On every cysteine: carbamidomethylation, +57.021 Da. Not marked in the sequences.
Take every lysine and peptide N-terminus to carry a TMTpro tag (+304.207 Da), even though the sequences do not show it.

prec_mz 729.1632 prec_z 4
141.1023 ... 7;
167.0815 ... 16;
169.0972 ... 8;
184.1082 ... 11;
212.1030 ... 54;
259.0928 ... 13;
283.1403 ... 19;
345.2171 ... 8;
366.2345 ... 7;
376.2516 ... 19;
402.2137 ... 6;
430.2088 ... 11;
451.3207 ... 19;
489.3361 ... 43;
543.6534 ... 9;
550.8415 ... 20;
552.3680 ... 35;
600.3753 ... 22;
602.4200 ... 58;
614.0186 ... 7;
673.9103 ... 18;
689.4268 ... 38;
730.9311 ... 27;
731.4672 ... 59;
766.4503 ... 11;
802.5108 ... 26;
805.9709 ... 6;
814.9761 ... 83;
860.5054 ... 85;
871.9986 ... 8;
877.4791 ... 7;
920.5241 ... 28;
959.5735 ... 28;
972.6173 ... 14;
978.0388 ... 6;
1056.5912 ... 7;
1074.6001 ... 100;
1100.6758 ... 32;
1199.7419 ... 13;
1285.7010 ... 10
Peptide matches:
1. ALLEEVDPNPANFVGAGIIHTK, 99%
PTMs: only the fixed ones | Formula: C120[13C]14H215N29[15N]4O38 | Calculated monoisotopic mass: 2912.6257 Da | Precursor error: -0.7 ppm | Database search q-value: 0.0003 | Protein's organism: Mus musculus | Neutral mass: 2912.624 Da | Stretches of unproven order: G15-A16, G17-I18
Fragment assignments:
* 141.1023 = PA-CO internal
* 169.0972 = PA internal
* 184.1082 = PN-CO internal
* 212.1030 = PN internal
* 259.0928 = EE internal
* 283.1403 = NPA internal
* 345.2171 = y3 2+
* 376.2516 = b1
* 430.2088 = PANF internal
* 451.3207 = y1
* 489.3361 = b2
* 543.6534 = y13 3+
* 550.8415 = y8 2+
* 552.3680 = y2
* 600.3753 = y9 2+
* 602.4200 = b3
* 614.0186 = y15 3+
* 673.9103 = y10 2+
* 689.4268 = y3
* 730.9311 = y11 2+
* 731.4672 = b4
* 766.4503 = y12 2+
* 802.5108 = y4
* 805.9709 = y13-H2O 2+
* 814.9761 = y13 2+
* 860.5054 = b5
* 871.9986 = y14 2+
* 920.5241 = y15 2+
* 959.5735 = b6
* 972.6173 = y6
* 978.0388 = y16 2+
* 1056.5912 = b7-H2O
* 1074.6001 = b7
* 1100.6758 = y8
* 1199.7419 = y9
* 1285.7010 = b9

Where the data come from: The biological source of the sample is Mus musculus. Conditions of this sample: extract: streptavidin-enriched biotinylated proteins; fraction: fraction 7. Protease used: trypsin. The experiment used HCD for fragmentation.